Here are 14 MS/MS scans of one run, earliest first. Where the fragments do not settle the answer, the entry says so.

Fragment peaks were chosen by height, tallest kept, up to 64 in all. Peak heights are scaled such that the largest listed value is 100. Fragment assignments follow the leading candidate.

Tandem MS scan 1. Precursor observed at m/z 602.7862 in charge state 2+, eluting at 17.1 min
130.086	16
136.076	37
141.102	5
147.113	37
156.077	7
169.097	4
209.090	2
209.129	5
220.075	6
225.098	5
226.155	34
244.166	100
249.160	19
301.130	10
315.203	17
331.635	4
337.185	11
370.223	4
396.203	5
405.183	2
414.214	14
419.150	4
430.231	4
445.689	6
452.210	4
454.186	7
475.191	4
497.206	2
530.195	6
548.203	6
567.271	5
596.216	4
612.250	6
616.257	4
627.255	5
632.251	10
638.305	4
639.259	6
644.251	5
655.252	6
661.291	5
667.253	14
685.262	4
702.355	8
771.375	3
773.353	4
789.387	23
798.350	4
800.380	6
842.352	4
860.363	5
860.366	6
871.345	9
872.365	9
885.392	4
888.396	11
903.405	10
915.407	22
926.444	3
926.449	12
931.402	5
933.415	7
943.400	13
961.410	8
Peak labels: y1+ +K (147.113), y2+ +P (244.166), y3+ +A (315.203), y4+ +D(al) (454.186), y5+ +I (567.271), b3+ +IYH (414.214), b5+ +SH (638.305), b7++ +ID(al) (445.689), b8+ +A (961.410), y1-NH3+ (130.086), y2-H2O+ (226.155), y7-H2O+ (773.353), b3-H2O+ (396.203), b7-H2O+ (872.365), b8-H2O+ (943.400), a2+ (249.160), a8+ (933.415), internal AP-CO (141.102), internal AP (169.097), internal HS (225.098), internal YH (301.130), imm(Y) (136.076)
Best match: IYHSHIDAPK + an aluminium ion in place of three protons (+23.958 Da) (site open), probability 90%
Protein match: Ceruloplasmin (CP, F6PQ46)

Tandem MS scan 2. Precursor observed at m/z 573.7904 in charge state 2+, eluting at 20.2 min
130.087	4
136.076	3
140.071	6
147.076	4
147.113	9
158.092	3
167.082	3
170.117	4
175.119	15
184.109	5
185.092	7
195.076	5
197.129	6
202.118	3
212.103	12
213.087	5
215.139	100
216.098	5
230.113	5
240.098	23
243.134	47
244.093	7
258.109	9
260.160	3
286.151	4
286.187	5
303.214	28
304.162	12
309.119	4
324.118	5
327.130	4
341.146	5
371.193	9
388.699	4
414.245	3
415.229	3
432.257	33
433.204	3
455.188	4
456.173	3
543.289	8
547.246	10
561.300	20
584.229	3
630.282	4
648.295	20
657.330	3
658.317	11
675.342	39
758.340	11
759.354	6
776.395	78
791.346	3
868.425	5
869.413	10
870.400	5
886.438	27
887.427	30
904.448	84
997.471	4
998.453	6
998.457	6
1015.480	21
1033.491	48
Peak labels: y1+ +K (147.113), y2+ +R (303.214), y3+ +E (432.257), y4+ +E (561.300), y5+ +N (675.342), y6+ +T (776.395), y6++ (388.699), y7+ +Q (904.448), y8+ +E (1033.491), b2+ +IE (243.134), b3+ +Q (371.193), y1-NH3+ (130.087), y2-NH3+ (286.187), y3-H2O+ (414.245), y3-NH3+ (415.229), y4-H2O+ (543.289), y5-H2O+ (657.330), y5-NH3+ (658.317), y7-H2O+ (886.438), y7-NH3+ (887.427), y8-H2O+ (1015.480), a2+ (215.139), internal QT-CO (202.118), internal QT-H2O (212.103), internal TN (216.098), internal QT (230.113), internal EQ-H2O (240.098), internal NE (244.093), internal EQ (258.109), internal ER (286.151)
Best match: IEQTNEERK, probability 99%
Molecular formula: C46H79N15O19; Precursor error: -1.2 ppm; Protein match: Clusterin (CLU, Q29482); Termini: one end was not made by the enzyme

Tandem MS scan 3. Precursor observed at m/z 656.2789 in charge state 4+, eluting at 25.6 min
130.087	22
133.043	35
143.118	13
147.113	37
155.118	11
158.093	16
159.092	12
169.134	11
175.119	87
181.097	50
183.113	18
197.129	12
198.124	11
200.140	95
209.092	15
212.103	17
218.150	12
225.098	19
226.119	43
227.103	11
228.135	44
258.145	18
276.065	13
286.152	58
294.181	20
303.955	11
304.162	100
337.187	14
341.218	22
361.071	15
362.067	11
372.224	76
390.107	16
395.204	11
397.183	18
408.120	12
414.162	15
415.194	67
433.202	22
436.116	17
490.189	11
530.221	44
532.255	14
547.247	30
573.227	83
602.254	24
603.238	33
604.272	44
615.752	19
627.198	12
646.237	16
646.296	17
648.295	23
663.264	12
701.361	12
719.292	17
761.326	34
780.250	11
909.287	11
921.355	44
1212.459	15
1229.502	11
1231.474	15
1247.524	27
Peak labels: y1+ +K (147.113), y3+ +PQ (372.224), y4+ +C(cam) (532.255), y5+ +N (646.296), y6+ +D (761.326), y7+ +C(cam) (921.355), b2+ +VP (197.129), y1-NH3+ (130.087), y2-NH3+ (258.145), a2+ (169.134), imm(C(cam)) (133.043)
Best match: VPNSDQKDSDGDGIGDVC(cam)DNC(cam)PQK via the M+2 peak, probability 85%; alternatively none of these, probability 15%
Molecular formula: C102H162N32O45S2; Protein match: Cartilage oligomeric matrix protein (COMP, F6U3D3)

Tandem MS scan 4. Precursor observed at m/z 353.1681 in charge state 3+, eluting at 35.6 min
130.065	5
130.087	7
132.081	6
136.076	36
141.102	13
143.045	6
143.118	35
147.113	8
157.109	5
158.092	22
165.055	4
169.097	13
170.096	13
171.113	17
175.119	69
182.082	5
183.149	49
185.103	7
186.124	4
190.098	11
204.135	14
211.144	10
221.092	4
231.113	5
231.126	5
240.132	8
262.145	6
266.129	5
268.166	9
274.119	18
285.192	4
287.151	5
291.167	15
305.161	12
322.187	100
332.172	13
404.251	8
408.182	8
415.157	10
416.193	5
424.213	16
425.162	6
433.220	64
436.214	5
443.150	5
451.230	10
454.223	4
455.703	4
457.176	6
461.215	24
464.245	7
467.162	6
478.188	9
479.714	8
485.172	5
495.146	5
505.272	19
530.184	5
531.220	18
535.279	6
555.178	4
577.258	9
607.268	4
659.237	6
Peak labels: y1+ +R (175.119), y2+ +F (322.187), y3+ +E (451.230), y8++ (479.714), b2+ +VA (171.113), b3+ +P (268.166), b6+ +LSD(al) (607.268), y1-H2O+ (157.109), y1-NH3+ (158.092), y2-NH3+ (305.161), y3-H2O+ (433.220), y5-H2O+ (659.237), a2+ (143.118), internal AP-CO (141.102), internal AP (169.097), internal PL-CO (183.149), internal PL (211.144)
Best match: VAPLSDEFR and an aluminium ion in place of three protons (+23.958 Da), position not fixed by the fragments, probability 90%
Protein match: Apolipoprotein A-I (APOA1, A0A3Q2KK07)

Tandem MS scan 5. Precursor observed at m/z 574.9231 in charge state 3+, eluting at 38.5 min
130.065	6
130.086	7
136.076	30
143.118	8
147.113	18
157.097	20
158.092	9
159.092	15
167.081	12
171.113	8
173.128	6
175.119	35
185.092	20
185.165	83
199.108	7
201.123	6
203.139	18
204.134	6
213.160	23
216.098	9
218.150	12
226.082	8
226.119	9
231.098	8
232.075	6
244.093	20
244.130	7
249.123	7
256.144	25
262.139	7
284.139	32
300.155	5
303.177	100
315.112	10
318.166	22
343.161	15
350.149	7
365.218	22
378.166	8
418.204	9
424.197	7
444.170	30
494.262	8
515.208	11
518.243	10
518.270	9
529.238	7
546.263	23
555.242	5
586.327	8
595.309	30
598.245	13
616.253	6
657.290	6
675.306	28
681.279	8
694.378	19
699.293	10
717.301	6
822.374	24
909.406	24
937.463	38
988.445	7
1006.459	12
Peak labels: y1+ +R (175.119), y2+ +Q (303.177), y3+ +D (418.204), y4+ +Q (546.263), y5+ +E (675.306), y6+ +F (822.374), y7+ +S (909.406), y8+ +P (1006.459), b2+ +PW (284.139), b3+ +C(cam) (444.170), b4+ +A (515.208), b5+ +T (616.253), b6+ +T (717.301), y1-NH3+ (158.092), y4-NH3+ (529.238), y5-H2O+ (657.290), y8-H2O+ (988.445), b5-H2O+ (598.245), b6-H2O+ (699.293), a2+ (256.144), internal PS-CO (157.097), internal PS-H2O (167.081), internal TP-CO (171.113), internal PS (185.092), internal TP (199.108), internal QD-CO (216.098), internal C(cam)A (232.075), internal QD (244.093), internal TTP (300.155), imm(W) (159.092)
Best match: PWC(cam)ATTPSFEQDQR, probability 99%
Molecular formula: C74H107N21O25S; Precursor error: +0.4 ppm; Protein match: Coagulation factor XII (F12, F7DGR1)

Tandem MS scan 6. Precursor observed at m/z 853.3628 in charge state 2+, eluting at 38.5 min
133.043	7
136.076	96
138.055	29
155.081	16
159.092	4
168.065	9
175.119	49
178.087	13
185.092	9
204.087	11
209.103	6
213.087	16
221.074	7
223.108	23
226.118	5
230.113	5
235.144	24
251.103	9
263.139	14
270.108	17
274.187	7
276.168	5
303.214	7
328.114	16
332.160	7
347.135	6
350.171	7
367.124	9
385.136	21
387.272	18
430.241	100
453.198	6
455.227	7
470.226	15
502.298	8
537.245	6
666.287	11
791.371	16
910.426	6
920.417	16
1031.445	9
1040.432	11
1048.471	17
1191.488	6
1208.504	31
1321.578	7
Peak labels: y1+ +R (175.119), y2+ +V (274.187), y3+ +I (387.272), y4+ +D (502.298), y6+ +C(cam)E (791.371), y7+ +E (920.417), y8+ +Q (1048.471), y9+ +C(cam) (1208.504), y10+ +L (1321.578), b2+ +GP (155.081), b3+ +D (270.108), b4+ +D (385.136), y8-NH3+ (1031.445), b4-H2O+ (367.124), internal PDD (328.114), imm(C(cam)) (133.043)
Best match: GPDDLC(cam)QEC(cam)EDIVR, probability 99%
Molecular formula: C67H108N20O28S2; Precursor error: +1.6 ppm; Protein match: Pulmonary surfactant-associated protein B (SFTPB, F7DYC4); Termini: one end was not made by the enzyme

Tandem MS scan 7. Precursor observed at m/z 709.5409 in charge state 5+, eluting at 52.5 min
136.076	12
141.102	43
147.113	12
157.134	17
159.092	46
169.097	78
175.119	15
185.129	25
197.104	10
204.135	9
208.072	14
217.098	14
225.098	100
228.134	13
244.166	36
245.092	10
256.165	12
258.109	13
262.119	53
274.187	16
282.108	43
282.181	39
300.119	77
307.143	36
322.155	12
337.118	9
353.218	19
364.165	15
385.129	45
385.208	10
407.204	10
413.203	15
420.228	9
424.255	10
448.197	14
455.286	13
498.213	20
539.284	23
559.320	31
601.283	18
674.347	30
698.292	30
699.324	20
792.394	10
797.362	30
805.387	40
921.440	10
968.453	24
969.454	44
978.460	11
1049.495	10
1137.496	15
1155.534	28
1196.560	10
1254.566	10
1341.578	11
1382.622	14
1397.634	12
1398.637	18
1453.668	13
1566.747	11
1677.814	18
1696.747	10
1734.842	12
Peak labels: y1+ +K (147.113), y2+ +C(cam) (307.143), y3+ +I (420.228), y6+ +DKE (792.394), y7+ +E(cam) (978.460), y8+ +A (1049.495), y9+ +F (1196.560), y11+ +AD (1382.622), y12+ +A (1453.668), y13+ +L (1566.747), y15+ +PA (1734.842), b2+ +SH (225.098), b3+ +C(cam) (385.129), b4+ +I (498.213), b6+ +AE (698.292), b7+ +V (797.362), b12+ (1397.634), b12++ (699.324), b15+ +PSD (1696.747), a2+ (197.104), internal ALA (256.165), internal AAD (258.109), internal PSD-H2O (282.108), internal LPA (282.181), internal PSD (300.119), internal PALA (353.218), internal DLPS (413.203), internal PALAA (424.255), internal PALAAD (539.284), b12+ isotope (1398.637)
Best match: SHC(cam)IAEVKEDDLPSDLPALAADFAE(cam)DKEIC(cam)K, probability 60%; alternatively SHC(cam)IAEVKEDDLPSDLPALAADFAEDKE(cam)IC(cam)K, probability 5%; alternatively SHC(cam)IAEVKEDDLPSDLPALAADFAEDK(cam)EIC(cam)K, probability 5%; alternatively none of these, probability 30%

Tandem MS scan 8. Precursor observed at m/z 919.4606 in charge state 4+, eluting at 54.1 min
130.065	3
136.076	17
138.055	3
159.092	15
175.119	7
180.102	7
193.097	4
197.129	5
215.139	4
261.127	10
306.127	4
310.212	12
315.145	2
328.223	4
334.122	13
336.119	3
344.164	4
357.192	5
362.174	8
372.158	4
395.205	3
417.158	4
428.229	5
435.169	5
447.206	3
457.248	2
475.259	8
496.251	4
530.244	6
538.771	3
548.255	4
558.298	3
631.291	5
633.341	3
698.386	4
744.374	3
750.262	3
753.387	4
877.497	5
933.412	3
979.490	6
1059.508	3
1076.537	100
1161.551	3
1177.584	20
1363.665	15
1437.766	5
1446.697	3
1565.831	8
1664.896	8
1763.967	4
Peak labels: y1+ +R (175.119), y8+ (877.497), y13+ (1437.766), y15+ +GA (1565.831), y16+ +V (1664.896), y17+ +V (1763.967), b3+ +LGW (357.192), b4+ +A (428.229), b9+ (933.412), b28++ (1446.697), y11-H2O++ (633.341), internal GWA (315.145), internal DGY (336.119), imm(Y) (136.076), imm(W) (159.092)
Best match: LGWAMTSADLNQDGYGDLVVGAPGYSRPGHIQIGR via the M+3 peak, probability 85%; alternatively none of these, probability 15%
Molecular formula: C161H247N47O50S; Protein match: Phosphatidylinositol-glycan-specific phospholipase D (GPLD1, A0A3Q2LG05)

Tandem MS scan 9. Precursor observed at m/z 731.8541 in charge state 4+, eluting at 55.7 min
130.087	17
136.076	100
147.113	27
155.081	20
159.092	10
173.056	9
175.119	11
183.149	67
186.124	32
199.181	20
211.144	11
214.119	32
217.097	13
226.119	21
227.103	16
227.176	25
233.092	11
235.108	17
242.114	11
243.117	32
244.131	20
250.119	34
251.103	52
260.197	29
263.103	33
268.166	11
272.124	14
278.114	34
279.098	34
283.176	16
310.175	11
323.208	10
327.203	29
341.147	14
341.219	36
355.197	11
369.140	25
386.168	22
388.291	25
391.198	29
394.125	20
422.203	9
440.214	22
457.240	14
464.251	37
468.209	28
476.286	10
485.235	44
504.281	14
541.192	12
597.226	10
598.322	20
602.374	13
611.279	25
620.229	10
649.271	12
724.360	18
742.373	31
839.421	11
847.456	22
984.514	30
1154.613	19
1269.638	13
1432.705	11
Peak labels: y1+ +K (147.113), y2+ +I (260.197), y3+ +K (388.291), y7+ (847.456), y8+ +H (984.514), y10+ +GL (1154.613), y11+ +D (1269.638), y12+ +Y (1432.705), b2+ +N(deam)G (173.056), b3+ +V (272.124), b4+ +N (386.168), b5+ +V (485.235), b6+ +I (598.322), b8+ +SG (742.373), b9+ +P (839.421), y1-NH3+ (130.087), b4-NH3+ (369.140), b5-NH3+ (468.209), b8-H2O+ (724.360), a3+ (244.131), a5+ (457.240), internal SGP (242.114), internal GPI (268.166), internal NVI (327.203), internal ISGP (355.197), internal DYD (394.125), internal FDYD (541.192), imm(Y) (136.076)
Best match: N(deam)GVNVISGPIFDYDYDGLHDTQDKIK, probability 95%
Molecular formula: C130H194N32O45; Precursor error: -0.1 ppm; Protein match: Autotaxin (ENPP2, A0A3Q2HYR4)

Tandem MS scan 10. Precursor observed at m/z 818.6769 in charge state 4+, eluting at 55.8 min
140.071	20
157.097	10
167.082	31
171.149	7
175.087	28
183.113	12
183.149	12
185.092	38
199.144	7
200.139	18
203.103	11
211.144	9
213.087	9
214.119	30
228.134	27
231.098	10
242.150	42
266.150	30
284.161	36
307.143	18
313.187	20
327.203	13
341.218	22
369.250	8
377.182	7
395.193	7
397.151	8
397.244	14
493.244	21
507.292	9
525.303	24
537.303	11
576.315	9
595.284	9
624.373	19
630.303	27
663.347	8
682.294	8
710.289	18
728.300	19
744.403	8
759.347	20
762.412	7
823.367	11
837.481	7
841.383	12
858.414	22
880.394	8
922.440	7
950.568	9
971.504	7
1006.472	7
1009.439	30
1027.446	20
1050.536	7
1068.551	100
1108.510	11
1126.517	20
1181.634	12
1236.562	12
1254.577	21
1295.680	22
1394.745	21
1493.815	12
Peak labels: y2+ +C(cam)K (307.143), y4+ +SV (493.244), y5+ +H (630.303), y6+ +E (759.347), y7+ +V (858.414), y8+ +I (971.504), y9+ +P (1068.551), y10+ +L (1181.634), y11+ +N (1295.680), y12+ +V (1394.745), y13+ +V (1493.815), b2+ +ET (231.098), b6+ (728.300), b7+ +I (841.383), b9+ +GE (1027.446), b10+ +V (1126.517), b11+ +Q (1254.577), y9-H2O+ (1050.536), b2-H2O+ (213.087), b6-H2O+ (710.289), b7-H2O+ (823.367), b8-H2O+ (880.394), b9-H2O+ (1009.439), b10-H2O+ (1108.510), b11-H2O+ (1236.562), a2+ (203.103), internal PS-CO (157.097), internal PS-H2O (167.082), internal VV-CO (171.149), internal LP-CO (183.149), internal PS (185.092), internal VV (199.144), internal VQ-CO (200.139), internal LP (211.144), internal VN (214.119), internal VQ (228.134), internal LQ (242.150), internal PSV-H2O (266.150), internal PSV (284.161), internal VVN (313.187), internal QVV (327.203), internal VLQ (341.218), internal PSVL (397.244), internal PSVLQ (525.303), internal PIVEH (576.315), internal PSVLQV (624.373), internal PIVEHS (663.347)
Best match: ETW(ox)TGHIGEVQPSVLQVVNLPIVEHSVC(cam)K, probability 65%; alternatively ETWTGH(ox)IGEVQPSVLQVVNLPIVEHSVC(cam)K, probability 10%; alternatively none of these, probability 25%

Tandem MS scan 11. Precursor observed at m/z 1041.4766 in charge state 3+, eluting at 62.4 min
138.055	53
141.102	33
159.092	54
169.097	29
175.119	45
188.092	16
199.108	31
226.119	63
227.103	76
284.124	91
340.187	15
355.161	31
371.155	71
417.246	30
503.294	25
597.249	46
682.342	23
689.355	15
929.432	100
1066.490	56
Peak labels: y1+ +R (175.119), y3+ +IE (417.246), y9+ (929.432), y10+ +H (1066.490), b2+ +PA (169.097), b3+ +D (284.124), b4+ +S (371.155), b6+ +PE (597.249), a2+ (141.102), internal PE-CO (199.108), internal PE (227.103), internal PEI (340.187), imm(W) (159.092)
Best match: PADSPEIPGEWTTWFNIDHPGGEGDIER, probability 90%
Molecular formula: C139H196N36O47; Precursor error: +0.8 ppm; Protein match: Cartilage intermediate layer protein (CILP, F7C2J3)

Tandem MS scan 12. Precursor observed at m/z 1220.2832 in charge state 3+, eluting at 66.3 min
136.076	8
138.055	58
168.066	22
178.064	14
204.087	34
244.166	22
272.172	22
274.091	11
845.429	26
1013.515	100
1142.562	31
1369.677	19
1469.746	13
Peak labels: y2+ +PR (272.172), y8+ (845.429), y10+ +PA (1013.515), y11+ +E (1142.562), y13+ +NL (1369.677), imm(Y) (136.076)
Best match: AYANDKFNPNEQVEGVVVTLVNLEPAPGFSANPR via the M+2 peak, probability 30%; alternatively AYANDKFNPN(deam)EQVEGVVVTLVNLEPAPGFSANPR via the M+1 peak, probability 5%; alternatively AYAN(deam)DKFNPNEQVEGVVVTLVNLEPAPGFSANPR via the M+1 peak, probability 5%; alternatively AYANDKFN(deam)PNEQVEGVVVTLVNLEPAPGFSANPR via the M+1 peak, probability 5%; alternatively none of these, probability 55%

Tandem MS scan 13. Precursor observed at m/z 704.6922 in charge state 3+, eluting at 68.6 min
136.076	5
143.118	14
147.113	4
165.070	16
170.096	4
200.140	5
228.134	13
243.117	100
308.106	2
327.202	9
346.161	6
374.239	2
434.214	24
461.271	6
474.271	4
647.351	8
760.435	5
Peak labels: y1+ +K (147.113), y3+ +NL (374.239), y4+ +S (461.271), y5+ +W (647.351), y6+ +I (760.435), b2+ +(cam)-LG (228.134), b3+ +V (327.202), b4+ +F (474.271), a1+ (143.118), a2+ (200.140)
Best match: (cam)-LGVFC(cam)FSQENIIWSNLK, probability 70%; alternatively none of these, probability 30%

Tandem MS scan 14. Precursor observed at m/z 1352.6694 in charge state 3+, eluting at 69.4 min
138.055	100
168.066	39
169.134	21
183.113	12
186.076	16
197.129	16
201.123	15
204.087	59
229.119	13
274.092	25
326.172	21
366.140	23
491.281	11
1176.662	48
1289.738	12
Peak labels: y5+ (491.281), y12+ (1176.662), y13+ +L (1289.738), b2+ +EV (229.119), a2+ (201.123), internal VEP (326.172)
Best match: EVEPVEPQNC(cam)HLVEGLGYGSEDIDVLPSGLAFISSGLK via the M+1 peak, probability 45%; alternatively EVEPVEPQN(deam)C(cam)HLVEGLGYGSEDIDVLPSGLAFISSGLK, probability 10%; alternatively none of these, probability 45%

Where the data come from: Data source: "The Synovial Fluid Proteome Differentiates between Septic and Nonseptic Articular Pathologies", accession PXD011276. organism=Equus caballus. The study profiles the equine synovial fluid proteome to find protein markers that separate septic from non-septic joint disease, and osteoarthritis from osteochondrosis. Synovial fluid from clinically diagnosed horses and from healthy abattoir joints was compared by label-free quantitative proteomics. The runs here cover the healthy, osteoarthritis and osteochondrosis groups. Recorded for this sample: material: synovial fluid; health: osteochondrosis; extract: ProteoMiner low-abundance protein enrichment, on-bead tryptic digest. Protein digestion was performed with trypsin. The mass spectrometer used for acquisition was Q Exactive.